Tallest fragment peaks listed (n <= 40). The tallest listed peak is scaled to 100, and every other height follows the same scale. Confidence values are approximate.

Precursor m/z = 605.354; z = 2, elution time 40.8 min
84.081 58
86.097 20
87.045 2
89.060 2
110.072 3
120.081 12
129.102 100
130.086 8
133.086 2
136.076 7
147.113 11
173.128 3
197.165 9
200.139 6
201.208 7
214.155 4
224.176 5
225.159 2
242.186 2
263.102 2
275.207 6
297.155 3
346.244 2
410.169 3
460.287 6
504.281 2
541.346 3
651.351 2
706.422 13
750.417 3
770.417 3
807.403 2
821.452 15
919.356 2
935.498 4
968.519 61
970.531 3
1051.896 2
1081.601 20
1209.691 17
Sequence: KLFDFVNAKK (firm)
Mods: none; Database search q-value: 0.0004; Protein: FACT complex subunit SSRP1 (SSRP1, Q08945); Location: 413-422; Species: Homo sapiens
Assignments:
84.081 58 = immonium K-NH3
86.097 20 = immonium L/I
87.045 2 = ?
89.060 2 = ?
110.072 3 = ?
120.081 12 = immonium F
129.102 100 = y1-H2O
130.086 8 = y1-NH3
133.086 2 = ?
136.076 7 = ?
147.113 11 = y1
173.128 3 = ?
197.165 9 = ?
200.139 6 = internal-AK
201.208 7 = ?
214.155 4 = ?
224.176 5 = b2-H2O
225.159 2 = b2-NH3
242.186 2 = b2
263.102 2 = internal-FD
275.207 6 = y2
297.155 3 = ?
346.244 2 = y3
410.169 3 = internal-FDF
460.287 6 = y4
504.281 2 = b4
541.346 3 = ?
651.351 2 = b5
706.422 13 = y6
750.417 3 = b6
770.417 3 = ?
807.403 2 = ?
821.452 15 = y7
919.356 2 = ?
935.498 4 = b8
968.519 61 = y8
970.531 3 = ?
1051.896 2 = ?
1081.601 20 = y9
1209.691 17 = precursor

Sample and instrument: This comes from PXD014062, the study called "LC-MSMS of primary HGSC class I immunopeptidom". Organism(s): Homo sapiens. Recorded for this sample: material: ovarian tumor tissue; clinical group: high-grade serous ovarian carcinoma; extract: MHC class I immunoprecipitated peptides (W6/32). Undigested sample; no protease applied. Instrument = Q Exactive HF.